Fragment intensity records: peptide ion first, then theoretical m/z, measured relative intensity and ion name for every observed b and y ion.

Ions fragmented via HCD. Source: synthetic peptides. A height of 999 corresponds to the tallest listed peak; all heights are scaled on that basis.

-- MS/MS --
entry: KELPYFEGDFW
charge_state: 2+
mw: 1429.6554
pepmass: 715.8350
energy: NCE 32
m/z (Th),int,assignment
205.097,999,y1
1079.504,654,b9
352.166,493,y2
371.229,476,b3
1226.573,318,b10
778.413,219,b6
631.345,219,b5
907.456,163,b7
1060.441,122,y8
258.145,88,b2
964.477,44,b8
653.257,39,y5
800.325,34,y6
468.282,26,b4
524.214,21,y4

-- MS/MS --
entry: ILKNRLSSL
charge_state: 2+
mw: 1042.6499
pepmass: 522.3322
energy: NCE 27
m/z (Th),int,assignment
817.489,999,y7
465.790,820,y8++
409.248,769,y7++
689.394,411,y6
930.573,246,y8
227.175,228,b2
456.785,149,b8++
413.269,101,b7++
219.134,84,y2
825.531,59,b7
738.498,53,b6
625.414,42,b5
132.102,40,y1
575.351,37,y5
369.753,28,b6++
912.562,27,b8
306.166,25,y3
469.313,18,b4
355.270,11,b3
419.250,10,y4

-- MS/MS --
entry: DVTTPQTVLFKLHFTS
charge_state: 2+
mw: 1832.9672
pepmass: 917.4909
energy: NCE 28
m/z (Th),int,assignment
709.396,999,y12++
1417.784,284,y12
759.919,221,y13++
992.556,214,y8
864.970,195,b15++
810.443,189,y14++
814.446,172,b14++
879.472,170,y7
740.912,169,b13++
215.103,159,b2
316.150,154,b3
491.225,119,y4
732.404,118,y6
1192.672,88,y10
1091.625,84,y9
859.977,74,y15++
417.198,67,b4
604.309,59,y5
842.425,48,b8
1343.757,42,b12
354.166,38,y3
1320.731,36,y11
660.869,35,y11++
743.357,30,b7
955.509,24,b9
1102.578,20,b10
207.098,18,y2
642.309,12,b6

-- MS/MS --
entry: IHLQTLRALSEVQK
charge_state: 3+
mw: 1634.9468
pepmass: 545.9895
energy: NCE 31
m/z (Th),int,assignment
693.409,999,y12++
251.150,483,b2
636.867,244,y11++
631.864,152,b11++
147.113,126,y1
761.939,113,y13++
364.234,94,b3
275.171,54,y2
374.240,44,y3
681.399,43,b12++
572.838,41,y10++
590.314,31,y5
467.285,28,b8++
523.827,25,b9++
567.343,24,b10++
1262.722,22,b11
745.428,17,b13++
503.282,17,y4
703.398,14,y6
774.436,14,y7
431.767,13,b7++
1361.790,12,b12
1144.668,11,y10
492.293,10,b4
522.314,10,y9++
1046.647,7,b9
593.341,6,b5
465.772,5,y8++

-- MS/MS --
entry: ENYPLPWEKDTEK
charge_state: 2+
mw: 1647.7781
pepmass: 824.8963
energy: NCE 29
m/z (Th),int,assignment
1032.500,999,y8
244.093,704,b2
1242.636,613,y10
516.753,332,y8++
621.822,210,y10++
703.354,181,y11++
407.156,163,b3
620.325,139,y5
749.368,121,y6
1145.584,115,y9
147.113,107,y1
935.447,98,y7
377.203,88,y3
492.230,70,y4
1405.700,48,y11
276.155,48,y2
573.295,39,y9++
760.375,36,y12++
617.293,33,b5
504.209,15,b4
1272.589,14,b10
1502.680,13,b12